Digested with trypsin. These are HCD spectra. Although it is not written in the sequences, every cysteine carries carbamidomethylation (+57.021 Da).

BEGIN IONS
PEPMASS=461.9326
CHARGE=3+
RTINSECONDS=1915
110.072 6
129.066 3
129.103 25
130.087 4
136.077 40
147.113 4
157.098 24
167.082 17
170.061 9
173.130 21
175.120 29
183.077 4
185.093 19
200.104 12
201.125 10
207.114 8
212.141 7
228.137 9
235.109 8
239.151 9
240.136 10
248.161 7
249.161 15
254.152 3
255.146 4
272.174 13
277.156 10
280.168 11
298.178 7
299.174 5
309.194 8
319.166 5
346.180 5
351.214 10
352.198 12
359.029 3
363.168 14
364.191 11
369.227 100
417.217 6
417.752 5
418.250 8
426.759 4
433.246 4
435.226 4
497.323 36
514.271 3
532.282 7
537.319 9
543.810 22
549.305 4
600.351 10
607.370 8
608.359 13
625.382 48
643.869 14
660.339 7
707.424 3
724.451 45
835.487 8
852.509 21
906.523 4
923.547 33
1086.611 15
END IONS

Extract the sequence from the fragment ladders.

Precursor (3+) at m/z 461.9326: neutral mass 1382.776 Da.

y fragments, read from the C-terminus, starting with one water and one proton (19.018):
y1 175.120: +156.102 = R
y2 272.174: +97.054 = P
y3 369.227: +97.053 = P
y4 497.323: +128.096 = K
y5 625.382: +128.059 = Q
y6 724.451: +99.069 = V
y7 852.509: +128.058 = Q
y8 923.547: +71.038 = A
y9 1086.611: +163.064 = Y
Last y ion to whole peptide (MH+): 297.17 = residues not identified by this step

b series from the N-terminal end, starting value H+ (1.007):
b2 185.093: +184.086 = perhaps P + S (order unknown)
b3 298.178: +113.085 = L/I
b5 532.282: +234.104 = perhaps A + Y, or F + S, or H + P (order unknown)
b6 660.339: +128.057 = Q

Reading, N- to C-terminus: [gap 184.086]LYAQVQKPPR (unresolved stretches are given as masses). L = Leu or Ile.

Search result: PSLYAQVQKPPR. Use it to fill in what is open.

PS accounts for the 184.086 gap (calc. 184.085).
The peptide's calculated mass is 1382.767 Da.

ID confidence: very high, 99%
Peaks accounted for:
m/z 175.120: y1
m/z 272.174: y2
m/z 369.227: y3
m/z 497.323: y4
m/z 625.382: y5
m/z 724.451: y6
m/z 852.509: y7
m/z 426.759: y7^2
m/z 923.547: y8
m/z 1086.611: y9
m/z 543.810: y9^2
m/z 600.351: y10^2
m/z 643.869: y11^2
m/z 185.093: b2
m/z 298.178: b3
m/z 532.282: b5
m/z 660.339: b6
m/z 255.146: y2-17
m/z 351.214: y3-18
m/z 352.198: y3-17
m/z 608.359: y5-17
m/z 707.424: y6-17
m/z 835.487: y7-17
m/z 418.250: y7-17^2
m/z 906.523: y8-17
m/z 167.082: b2-18
m/z 280.168: b3-18
m/z 514.271: b5-18
m/z 157.098: a2
m/z 173.130: SL-28 internal
m/z 200.104: AQ internal
m/z 201.125: SL internal
m/z 207.114: YA-28 internal
m/z 228.137: QV internal
m/z 235.109: YA internal
m/z 249.161: LY-28 internal
m/z 277.156: LY internal
m/z 299.174: AQV internal
m/z 346.180: SLY-18 internal
m/z 363.168: YAQ internal
m/z 364.191: SLY internal
m/z 435.226: SLYA internal
m/z 136.077: immonium Y